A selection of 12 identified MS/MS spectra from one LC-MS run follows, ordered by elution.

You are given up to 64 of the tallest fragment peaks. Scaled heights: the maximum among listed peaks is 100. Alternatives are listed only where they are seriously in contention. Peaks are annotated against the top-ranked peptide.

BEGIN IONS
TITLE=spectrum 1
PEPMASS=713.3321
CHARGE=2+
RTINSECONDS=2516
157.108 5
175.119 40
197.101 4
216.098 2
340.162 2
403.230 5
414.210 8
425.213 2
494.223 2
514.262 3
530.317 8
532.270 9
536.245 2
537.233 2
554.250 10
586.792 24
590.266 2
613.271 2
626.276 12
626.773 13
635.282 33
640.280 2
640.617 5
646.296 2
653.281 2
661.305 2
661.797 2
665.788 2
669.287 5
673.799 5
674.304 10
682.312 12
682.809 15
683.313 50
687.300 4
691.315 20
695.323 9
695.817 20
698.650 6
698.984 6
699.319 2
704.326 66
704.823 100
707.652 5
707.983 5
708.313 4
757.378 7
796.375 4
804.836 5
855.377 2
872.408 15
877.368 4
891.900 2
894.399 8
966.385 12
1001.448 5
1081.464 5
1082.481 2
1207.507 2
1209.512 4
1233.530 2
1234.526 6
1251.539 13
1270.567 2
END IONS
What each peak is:
- y1, 175.119
- y3, 425.213
- y4, 554.250
- y5, 669.287
- y11++, 635.282
- b4, 414.210
- b7, 757.378
- b8, 872.408
- b9, 1001.448
- b11, 1251.539
- b11++, 626.276
- y1-H2O, 157.108
- y4-H2O, 536.245
- y4-NH3, 537.233
- y11-NH3++, 626.773
- b8-NH3, 855.377
- b11-H2O, 1233.530
- b11-NH3, 1234.526
- p-H2O++, 704.326
- p-NH3++, 704.823
Peptide call: RAGELTEDEVER and a sodium ion in place of a proton (+21.982 Da), position not fixed by the fragments
ID confidence: highly likely, 90%
Competing matches: none in contention

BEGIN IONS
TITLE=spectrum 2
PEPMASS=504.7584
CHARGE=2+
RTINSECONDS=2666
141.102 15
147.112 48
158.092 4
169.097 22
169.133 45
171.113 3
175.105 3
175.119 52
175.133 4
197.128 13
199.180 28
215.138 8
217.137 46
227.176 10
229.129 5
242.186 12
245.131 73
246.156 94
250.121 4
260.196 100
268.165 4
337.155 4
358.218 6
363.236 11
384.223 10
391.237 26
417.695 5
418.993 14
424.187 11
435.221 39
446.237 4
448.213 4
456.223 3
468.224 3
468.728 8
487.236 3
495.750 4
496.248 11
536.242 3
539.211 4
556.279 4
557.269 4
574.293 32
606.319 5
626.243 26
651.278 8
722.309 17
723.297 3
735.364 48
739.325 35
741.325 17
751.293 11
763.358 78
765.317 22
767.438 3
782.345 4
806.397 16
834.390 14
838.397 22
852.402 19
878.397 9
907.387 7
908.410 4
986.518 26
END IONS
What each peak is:
- y1, 175.119
- y2, 246.156
- y4, 446.237
- y5, 574.293
- y7, 782.345
- y8++, 448.213
- b2, 227.176
- b4, 435.221
- b7, 763.358
- b8, 834.390
- y1-NH3, 158.092
- y2-NH3, 229.129
- y5-H2O, 556.279
- y5-NH3, 557.269
- y7-NH3, 765.317
- y8-NH3, 878.397
- a2, 199.180
- a7, 735.364
- a8, 806.397
- p-H2O++, 495.750
- p-NH3++, 496.248
Peptide call: LLADQAEAR, carrying a sodium ion in place of a proton (+21.982 Da) at an undetermined site
ID confidence: highly likely, 90%
Competing matches: none in contention

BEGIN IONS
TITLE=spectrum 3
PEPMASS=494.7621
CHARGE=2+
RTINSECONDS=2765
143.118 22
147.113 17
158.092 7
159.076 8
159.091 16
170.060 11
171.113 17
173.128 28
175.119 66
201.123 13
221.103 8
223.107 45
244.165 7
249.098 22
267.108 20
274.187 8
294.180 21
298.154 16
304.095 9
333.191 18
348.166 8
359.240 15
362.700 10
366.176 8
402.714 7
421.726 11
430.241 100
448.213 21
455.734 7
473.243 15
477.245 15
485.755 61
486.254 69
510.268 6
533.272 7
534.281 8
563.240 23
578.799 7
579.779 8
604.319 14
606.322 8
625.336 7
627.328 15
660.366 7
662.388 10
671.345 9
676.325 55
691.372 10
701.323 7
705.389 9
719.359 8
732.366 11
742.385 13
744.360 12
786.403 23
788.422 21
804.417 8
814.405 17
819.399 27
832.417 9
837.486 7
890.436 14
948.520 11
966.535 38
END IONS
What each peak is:
- y1, 175.119
- y3, 359.240
- y4, 510.268
- y7++, 430.241
- b2, 267.108
- b3, 366.176
- b6, 701.323
- b7, 814.405
- y1-NH3, 158.092
- y5-NH3, 606.322
- y6-NH3, 705.389
- y7-NH3++, 421.726
- b2-H2O, 249.098
- b3-H2O, 348.166
- p-H2O++, 485.755
- p-NH3++, 486.254
Peptide call: EHVIEALR + a sodium ion in place of a proton (+21.982 Da) (site open)
ID confidence: highly likely, 90%
Competing matches: none in contention

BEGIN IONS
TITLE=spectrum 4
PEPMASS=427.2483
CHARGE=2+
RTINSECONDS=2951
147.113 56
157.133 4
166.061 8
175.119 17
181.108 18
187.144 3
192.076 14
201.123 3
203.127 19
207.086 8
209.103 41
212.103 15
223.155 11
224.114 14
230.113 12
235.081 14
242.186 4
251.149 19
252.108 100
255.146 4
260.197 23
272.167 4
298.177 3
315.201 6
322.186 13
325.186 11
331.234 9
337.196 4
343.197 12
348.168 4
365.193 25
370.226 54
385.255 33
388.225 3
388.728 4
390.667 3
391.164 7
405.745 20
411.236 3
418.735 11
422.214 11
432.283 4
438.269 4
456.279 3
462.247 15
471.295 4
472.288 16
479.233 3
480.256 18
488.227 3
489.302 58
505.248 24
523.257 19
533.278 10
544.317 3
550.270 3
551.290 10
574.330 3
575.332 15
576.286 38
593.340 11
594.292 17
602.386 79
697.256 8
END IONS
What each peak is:
- y1, 147.113
- y2, 260.197
- y3, 331.234
- y4, 432.283
- y5, 489.302
- y6, 602.386
- y7++, 370.226
- b2, 252.108
- b3, 365.193
- b4, 422.214
- b5, 523.257
- y2-H2O, 242.186
- y5-H2O, 471.295
- b5-H2O, 505.248
- b6-H2O, 576.286
- a2, 224.114
- a3, 337.196
- p-NH3++, 418.735
- internal-GTA-H2O, 212.103
- internal-HL-CO, 223.155
- internal-GTA, 230.113
- internal-HL, 251.149
- internal-LGTA, 343.197
Peptide call: (carb)-AHLGTALK
ID confidence: highly likely, 90%
Competing matches: none in contention
Theoretical neutral mass: 852.4818 Da; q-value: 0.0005

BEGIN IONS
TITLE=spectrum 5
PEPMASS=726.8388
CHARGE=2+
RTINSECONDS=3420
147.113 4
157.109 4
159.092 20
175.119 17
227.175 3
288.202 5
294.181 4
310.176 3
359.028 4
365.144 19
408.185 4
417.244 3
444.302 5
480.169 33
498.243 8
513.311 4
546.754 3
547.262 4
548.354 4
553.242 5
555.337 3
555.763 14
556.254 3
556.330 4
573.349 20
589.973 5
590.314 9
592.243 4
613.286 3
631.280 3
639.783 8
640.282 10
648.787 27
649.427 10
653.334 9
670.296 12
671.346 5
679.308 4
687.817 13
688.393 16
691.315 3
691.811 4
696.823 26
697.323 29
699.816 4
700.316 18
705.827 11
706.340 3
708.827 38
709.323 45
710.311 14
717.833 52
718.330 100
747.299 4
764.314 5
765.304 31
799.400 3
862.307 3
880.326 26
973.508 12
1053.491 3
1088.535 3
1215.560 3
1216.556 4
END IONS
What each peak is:
- y1, 175.119
- y2, 288.202
- y3, 444.302
- y4, 573.349
- y8, 973.508
- y9, 1088.535
- b3, 365.144
- b4, 480.169
- b7, 765.304
- b8, 880.326
- b11++, 639.783
- y1-H2O, 157.109
- y4-H2O, 555.337
- y5-NH3, 671.346
- b7-H2O, 747.299
- p-H2O++, 717.833
- p-NH3++, 718.330
- b11++ isotope, 640.282
Peptide call: NLDDGIDDERLR with a sodium ion in place of a proton (+21.982 Da) (unlocalised)
ID confidence: highly likely, 90%
Competing matches: none in contention

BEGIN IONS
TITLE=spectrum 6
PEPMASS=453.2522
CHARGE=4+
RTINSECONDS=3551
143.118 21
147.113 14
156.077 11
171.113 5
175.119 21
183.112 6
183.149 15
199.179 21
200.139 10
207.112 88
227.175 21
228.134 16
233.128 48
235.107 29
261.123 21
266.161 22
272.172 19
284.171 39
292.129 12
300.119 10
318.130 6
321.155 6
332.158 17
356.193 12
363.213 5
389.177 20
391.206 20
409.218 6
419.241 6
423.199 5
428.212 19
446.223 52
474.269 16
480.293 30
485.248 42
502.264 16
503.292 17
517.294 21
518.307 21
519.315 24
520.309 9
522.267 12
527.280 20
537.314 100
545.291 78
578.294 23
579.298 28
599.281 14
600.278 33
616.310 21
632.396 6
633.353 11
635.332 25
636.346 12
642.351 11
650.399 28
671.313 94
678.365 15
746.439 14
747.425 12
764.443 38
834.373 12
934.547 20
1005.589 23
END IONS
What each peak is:
- y1, 147.113
- y2, 284.171
- y4, 480.293
- y5, 537.314
- y6, 650.399
- y7, 764.443
- y9, 934.547
- y10, 1005.589
- y10++, 503.292
- y12++, 633.353
- b4, 446.223
- b5, 545.291
- b6, 642.351
- y2-H2O, 266.161
- y7-NH3, 747.425
- b4-H2O, 428.212
- b5-H2O, 527.280
- internal-YAG, 292.129
- internal-TSE-H2O, 300.119
- internal-TSE, 318.130
- internal-PYA, 332.158
- internal-AGIN, 356.193
- internal-GPVH, 391.206
- internal-PYAGI, 502.264
- internal-PYAGIN, 616.310
Peptide call: KTSEVPYAGINIGPVHK
ID confidence: almost certain, 99%
Competing matches: none in contention
Theoretical neutral mass: 1808.9785 Da; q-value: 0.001

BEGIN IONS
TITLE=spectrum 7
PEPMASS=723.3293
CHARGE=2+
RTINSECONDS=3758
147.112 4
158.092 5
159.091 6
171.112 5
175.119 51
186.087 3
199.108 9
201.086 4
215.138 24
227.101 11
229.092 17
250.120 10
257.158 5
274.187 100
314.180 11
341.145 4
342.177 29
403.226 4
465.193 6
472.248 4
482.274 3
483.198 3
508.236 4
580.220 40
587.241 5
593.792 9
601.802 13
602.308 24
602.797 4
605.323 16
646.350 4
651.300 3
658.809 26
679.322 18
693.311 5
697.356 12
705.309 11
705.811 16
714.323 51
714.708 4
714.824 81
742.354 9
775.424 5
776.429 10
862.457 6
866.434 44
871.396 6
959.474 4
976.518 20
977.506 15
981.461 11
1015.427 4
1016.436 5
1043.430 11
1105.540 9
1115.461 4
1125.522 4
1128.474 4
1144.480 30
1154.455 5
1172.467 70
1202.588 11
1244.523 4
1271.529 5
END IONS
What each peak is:
- y1, 175.119
- y2, 274.187
- y3, 403.226
- y6, 646.350
- y8, 866.434
- y9, 981.461
- b4, 465.193
- b5, 580.220
- b10, 1043.430
- b11, 1172.467
- b12, 1271.529
- y1-NH3, 158.092
- y2-NH3, 257.158
- b11-H2O, 1154.455
- a10, 1015.427
- a11, 1144.480
- p-H2O++, 714.323
- internal-AE, 201.086
- p-H2O++ isotope, 714.824
- a10 isotope, 1016.436
Peptide call: ELAEDGYSGVEVR, carrying a sodium ion in place of a proton (+21.982 Da) at an undetermined site
ID confidence: highly likely, 90%
Competing matches: none in contention

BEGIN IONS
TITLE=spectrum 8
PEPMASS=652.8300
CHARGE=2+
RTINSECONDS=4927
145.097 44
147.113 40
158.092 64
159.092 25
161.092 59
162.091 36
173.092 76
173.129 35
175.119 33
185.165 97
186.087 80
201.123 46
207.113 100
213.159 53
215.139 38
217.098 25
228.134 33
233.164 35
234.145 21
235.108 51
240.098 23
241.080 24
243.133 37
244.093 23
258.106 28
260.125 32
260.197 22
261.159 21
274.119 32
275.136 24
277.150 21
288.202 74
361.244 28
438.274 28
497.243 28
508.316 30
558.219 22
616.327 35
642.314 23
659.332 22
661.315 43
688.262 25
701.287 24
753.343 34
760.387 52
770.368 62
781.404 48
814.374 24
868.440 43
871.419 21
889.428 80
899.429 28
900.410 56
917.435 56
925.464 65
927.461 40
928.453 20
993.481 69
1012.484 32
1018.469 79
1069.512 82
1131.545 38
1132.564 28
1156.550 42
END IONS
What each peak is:
- y1, 175.119
- y2, 288.202
- y5, 661.315
- y6, 760.387
- y7, 889.428
- y8, 1018.469
- y9, 1131.545
- b2, 173.092
- y1-NH3, 158.092
- y7-H2O, 871.419
- a2, 145.097
Peptide call: TALEEVEEDLR via the M+1 peak
ID confidence: highly likely, 90%
Competing matches: none in contention
Theoretical neutral mass: 1302.6303 Da; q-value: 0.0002

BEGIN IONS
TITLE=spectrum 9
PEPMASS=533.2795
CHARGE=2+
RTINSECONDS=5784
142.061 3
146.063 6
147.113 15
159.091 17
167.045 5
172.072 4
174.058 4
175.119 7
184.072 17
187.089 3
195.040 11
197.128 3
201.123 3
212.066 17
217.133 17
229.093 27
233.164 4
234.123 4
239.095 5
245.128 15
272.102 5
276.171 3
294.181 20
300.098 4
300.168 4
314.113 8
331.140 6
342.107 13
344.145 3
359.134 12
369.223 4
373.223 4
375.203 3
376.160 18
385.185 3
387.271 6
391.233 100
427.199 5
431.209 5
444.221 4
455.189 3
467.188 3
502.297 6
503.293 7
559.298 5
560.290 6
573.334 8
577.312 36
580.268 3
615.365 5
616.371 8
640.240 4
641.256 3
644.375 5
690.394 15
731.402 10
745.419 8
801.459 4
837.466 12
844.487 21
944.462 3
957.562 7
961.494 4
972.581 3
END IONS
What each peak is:
- y1, 147.113
- y2, 294.181
- y3, 391.233
- y4, 577.312
- y5, 690.394
- y6, 837.466
- b2, 229.093
- b3, 376.160
- y2-H2O, 276.171
- y3-H2O, 373.223
- y4-H2O, 559.298
- y4-NH3, 560.290
- b2-NH3, 212.066
- b3-NH3, 359.134
- internal-PF-CO, 217.133
- internal-PF, 245.128
- internal-LW, 300.168
- internal-NFL, 375.203
- internal-WPF, 431.209
- Imm-W, 159.091
Peptide call: NNFLWPFK
ID confidence: almost certain, 99%
Competing matches: none in contention
Theoretical neutral mass: 1064.5444 Da; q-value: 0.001

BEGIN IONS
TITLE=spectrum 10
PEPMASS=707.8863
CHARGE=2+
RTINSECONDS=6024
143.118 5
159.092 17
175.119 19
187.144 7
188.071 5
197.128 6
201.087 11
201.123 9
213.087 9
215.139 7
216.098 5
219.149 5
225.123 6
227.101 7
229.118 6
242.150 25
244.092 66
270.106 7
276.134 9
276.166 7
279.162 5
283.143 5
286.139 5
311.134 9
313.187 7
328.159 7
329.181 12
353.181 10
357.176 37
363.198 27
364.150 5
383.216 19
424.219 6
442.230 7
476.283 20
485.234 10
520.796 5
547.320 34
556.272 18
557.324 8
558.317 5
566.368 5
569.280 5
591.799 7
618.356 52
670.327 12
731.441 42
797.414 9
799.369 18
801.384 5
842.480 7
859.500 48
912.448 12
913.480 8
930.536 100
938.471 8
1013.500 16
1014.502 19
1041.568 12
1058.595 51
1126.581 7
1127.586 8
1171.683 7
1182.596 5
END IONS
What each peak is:
- y1, 175.119
- y2, 276.166
- y3, 363.198
- y4, 476.283
- y5, 547.320
- y6, 618.356
- y7, 731.441
- y8, 859.500
- y9, 930.536
- y10, 1058.595
- y11, 1171.683
- b2, 244.092
- b3, 357.176
- b4, 485.234
- b5, 556.272
- b7, 797.414
- y8-NH3, 842.480
- y10-NH3, 1041.568
- y10-H2O++, 520.796
- a2, 216.098
- a3, 329.181
- internal-LS, 201.123
- internal-LQ, 242.150
- internal-LQA, 313.187
- internal-QAQ, 328.159
- internal-ELQA, 442.230
Peptide call: (carb)-AELQAQLAALSTR
ID confidence: highly likely, 90%
Competing matches: none in contention
Theoretical neutral mass: 1413.7576 Da; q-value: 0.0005

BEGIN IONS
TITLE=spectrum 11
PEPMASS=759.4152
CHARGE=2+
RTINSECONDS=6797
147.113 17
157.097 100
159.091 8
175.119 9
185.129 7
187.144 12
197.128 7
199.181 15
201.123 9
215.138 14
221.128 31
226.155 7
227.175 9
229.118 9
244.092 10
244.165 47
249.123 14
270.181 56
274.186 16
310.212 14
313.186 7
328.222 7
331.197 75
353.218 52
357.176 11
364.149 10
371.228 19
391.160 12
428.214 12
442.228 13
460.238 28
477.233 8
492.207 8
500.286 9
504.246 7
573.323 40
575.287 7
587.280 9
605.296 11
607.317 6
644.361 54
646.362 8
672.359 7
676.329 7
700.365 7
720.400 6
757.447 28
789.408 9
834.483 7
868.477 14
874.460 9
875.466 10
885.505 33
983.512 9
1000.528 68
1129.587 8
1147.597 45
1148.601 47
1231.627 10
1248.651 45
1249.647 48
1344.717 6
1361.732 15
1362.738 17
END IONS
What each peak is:
- y1, 147.113
- y2, 244.165
- y3, 331.197
- y4, 460.238
- y5, 573.323
- y6, 644.361
- y7, 757.447
- y8, 885.505
- y9, 1000.528
- y10, 1147.597
- y11, 1248.651
- y12, 1361.732
- b1, 157.097
- b2, 270.181
- b3, 371.228
- b7, 874.460
- y2-H2O, 226.155
- y3-H2O, 313.186
- y4-H2O, 442.228
- y8-NH3, 868.477
- y9-NH3, 983.512
- y10-H2O, 1129.587
- y11-NH3, 1231.627
- y12-H2O++, 672.359
- b3-H2O, 353.218
- b4-H2O, 500.286
- internal-LA, 185.129
- internal-LT-CO, 187.144
- internal-LT-H2O, 197.128
- internal-LT, 215.138
- internal-TF-CO, 221.128
- internal-DQ, 244.092
- internal-TF, 249.123
- internal-DQL, 357.176
- internal-TFD, 364.149
- internal-FDQ, 391.160
- internal-DQLA, 428.214
- internal-LTFD, 477.233
- internal-TFDQ, 492.207
- internal-FDQL, 504.246
- b7 isotope, 875.466
- y10 isotope, 1148.601
- y11 isotope, 1249.647
- y12 isotope, 1362.738
Peptide call: (carb)-ILTFDQLALESPK
ID confidence: highly likely, 90%
Competing matches: none in contention
Theoretical neutral mass: 1516.8137 Da; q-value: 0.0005

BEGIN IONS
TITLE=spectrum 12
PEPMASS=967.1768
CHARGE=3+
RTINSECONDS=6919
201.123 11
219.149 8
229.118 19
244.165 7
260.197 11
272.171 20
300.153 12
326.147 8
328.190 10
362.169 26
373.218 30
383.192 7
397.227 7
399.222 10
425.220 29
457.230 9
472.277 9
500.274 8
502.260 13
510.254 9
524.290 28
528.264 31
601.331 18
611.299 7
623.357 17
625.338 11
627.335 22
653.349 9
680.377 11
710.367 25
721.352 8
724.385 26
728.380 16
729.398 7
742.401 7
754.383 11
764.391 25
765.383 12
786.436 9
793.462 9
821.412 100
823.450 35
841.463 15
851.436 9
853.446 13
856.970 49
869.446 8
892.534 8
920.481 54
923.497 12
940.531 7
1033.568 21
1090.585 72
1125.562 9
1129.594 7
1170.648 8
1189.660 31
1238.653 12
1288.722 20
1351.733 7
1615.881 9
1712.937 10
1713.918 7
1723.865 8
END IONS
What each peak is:
- y2, 260.197
- y4, 472.277
- y8, 786.436
- y9, 923.497
- y11, 1125.562
- y12, 1238.653
- y13, 1351.733
- y16, 1723.865
- b3, 362.169
- y6-NH3++, 328.190
- a2, 219.149
Peptide call: VFDMLTVAALIDEQILCVHGGLSPDIK via the M+2 peak
ID confidence: highly likely, 90%
Competing matches: none in contention
Theoretical neutral mass: 2896.5078 Da; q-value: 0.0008

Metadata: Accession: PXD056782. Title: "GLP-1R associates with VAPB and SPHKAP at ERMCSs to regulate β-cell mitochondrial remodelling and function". Organism: Rattus norvegicus. The peptides result from digestion with trypsin. Instrument: Q Exactive; fragmentation: HCD.